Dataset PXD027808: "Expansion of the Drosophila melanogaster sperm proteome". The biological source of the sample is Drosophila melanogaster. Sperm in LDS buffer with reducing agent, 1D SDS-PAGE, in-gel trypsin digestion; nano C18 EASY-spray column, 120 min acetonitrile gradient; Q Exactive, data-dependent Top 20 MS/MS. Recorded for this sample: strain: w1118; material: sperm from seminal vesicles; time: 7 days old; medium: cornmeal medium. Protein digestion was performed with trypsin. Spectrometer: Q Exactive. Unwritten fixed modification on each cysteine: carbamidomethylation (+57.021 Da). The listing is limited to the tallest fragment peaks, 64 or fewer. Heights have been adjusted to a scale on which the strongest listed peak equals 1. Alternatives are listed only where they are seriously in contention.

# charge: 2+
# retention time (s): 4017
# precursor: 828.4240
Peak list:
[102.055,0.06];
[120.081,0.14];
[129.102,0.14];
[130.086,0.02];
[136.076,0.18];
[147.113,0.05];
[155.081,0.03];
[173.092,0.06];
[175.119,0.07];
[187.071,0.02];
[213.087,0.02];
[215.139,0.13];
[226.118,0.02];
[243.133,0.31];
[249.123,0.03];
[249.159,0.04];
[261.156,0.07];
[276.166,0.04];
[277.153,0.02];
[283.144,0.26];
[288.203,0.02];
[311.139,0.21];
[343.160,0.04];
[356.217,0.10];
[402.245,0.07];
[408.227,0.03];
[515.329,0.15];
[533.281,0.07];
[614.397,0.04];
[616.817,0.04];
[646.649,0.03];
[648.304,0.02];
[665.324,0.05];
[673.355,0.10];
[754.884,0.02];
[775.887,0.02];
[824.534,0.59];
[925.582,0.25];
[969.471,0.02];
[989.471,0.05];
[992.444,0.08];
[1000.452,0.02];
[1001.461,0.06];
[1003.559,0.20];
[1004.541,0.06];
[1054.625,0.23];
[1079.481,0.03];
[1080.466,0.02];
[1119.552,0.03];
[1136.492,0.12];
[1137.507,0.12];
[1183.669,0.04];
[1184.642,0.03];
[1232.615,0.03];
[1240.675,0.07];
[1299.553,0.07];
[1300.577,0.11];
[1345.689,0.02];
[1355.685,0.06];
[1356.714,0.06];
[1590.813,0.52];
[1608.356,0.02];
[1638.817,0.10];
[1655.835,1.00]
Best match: FYLNDPLKQEFNK (prob. 0.99)
PTMs: none
Calculated monoisotopic mass: 1654.8355 Da
Precursor mass error: -1.2 ppm
Share of listed intensity explained: 40%
Bonds covered: 8 of 12
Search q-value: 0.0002
Precursor neutral mass: 1654.833 Da
Peak assignments: E immonium (102.06), F immonium (120.08), y1-H2O (129.10), y1-NH3 (130.09), Y immonium (136.08), y1 (147.11), y2 (261.16), a2 (283.14), b2 (311.14), int(LND) (343.16), y3 (408.23), y10(2+) (616.82), y5-NH3 (648.30), y5 (665.32), y11(2+) (673.36), y12(2+) (754.88), y8 (1003.56), y10 (1232.62), y11 (1345.69), p (1655.84)
Probable co-eluting peptide: ATEDGEETPLVLNIR, charge 2, m/z 828.93; its peaks: b2 (173.09), y1 (175.12), y2 (288.20), y3 (402.25), y4 (515.33), y5 (614.40), y7 (824.53), y8 (925.58), y9 (1054.63), y10 (1183.67)